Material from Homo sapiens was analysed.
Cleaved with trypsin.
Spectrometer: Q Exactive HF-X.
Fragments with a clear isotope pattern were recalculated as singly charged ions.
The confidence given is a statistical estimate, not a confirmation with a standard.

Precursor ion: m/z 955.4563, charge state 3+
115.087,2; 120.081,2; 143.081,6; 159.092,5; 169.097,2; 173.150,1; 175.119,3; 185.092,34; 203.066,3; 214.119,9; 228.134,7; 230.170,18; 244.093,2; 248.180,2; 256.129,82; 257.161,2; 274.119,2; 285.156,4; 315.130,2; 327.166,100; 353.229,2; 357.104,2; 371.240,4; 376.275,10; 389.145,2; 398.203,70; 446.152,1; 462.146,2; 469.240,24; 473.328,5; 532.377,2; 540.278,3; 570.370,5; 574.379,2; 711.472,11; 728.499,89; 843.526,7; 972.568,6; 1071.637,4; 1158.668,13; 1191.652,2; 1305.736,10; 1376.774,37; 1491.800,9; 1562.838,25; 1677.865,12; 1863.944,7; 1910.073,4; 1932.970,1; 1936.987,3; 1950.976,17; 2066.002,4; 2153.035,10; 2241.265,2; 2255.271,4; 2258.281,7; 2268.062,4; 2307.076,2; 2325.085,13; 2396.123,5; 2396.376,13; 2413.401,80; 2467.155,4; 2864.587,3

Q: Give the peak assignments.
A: 376.275 (y1), 532.377 (y2), 728.499 (y4), 843.526 (y5), 972.568 (y6), 1071.637 (y7), 1158.668 (y8), 1305.736 (y9), 1376.774 (y10), 1491.800 (y11), 1562.838 (y12), 1677.865 (y13), 1863.944 (y14), 1950.976 (y15), 2066.002 (y16), 2153.035 (y17), 2268.062 (y18), 2325.085 (y19), 2396.123 (y20), 2467.155 (y21), 185.092 (b2), 256.129 (b3), 327.166 (b4), 398.203 (b5), 469.240 (b6), 540.278 (b7), 711.472 (y4-NH3), 1932.970 (y15-H2O), 2307.076 (y19-H2O), 228.134 (a3), 115.087 (internal AA-CO), 143.081 (internal AA), 203.066 (internal DS), 214.119 (internal AAA), 244.093 (internal AGD), 274.119 (internal SW), 285.156 (internal AAAA), 315.130 (internal AAGD), 353.229 (internal PVR), 389.145 (internal DSW), 120.081 (imm F), 159.092 (imm W), 230.170 (whole tag)

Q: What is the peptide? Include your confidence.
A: (ac)-AAAAAAAGDSDSWDADAFSVEDPVRK(tmt) (confident, 99%)

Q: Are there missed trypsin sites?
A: n = 1; after R25.

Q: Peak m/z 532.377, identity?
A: m/z 532.377 is due to y2, that is, the last 2 residues (RK), charge 1+.

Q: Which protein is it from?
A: Eukaryotic translation initiation factor 3 subunit J (EIF3J, O75822), residues 2 to 27.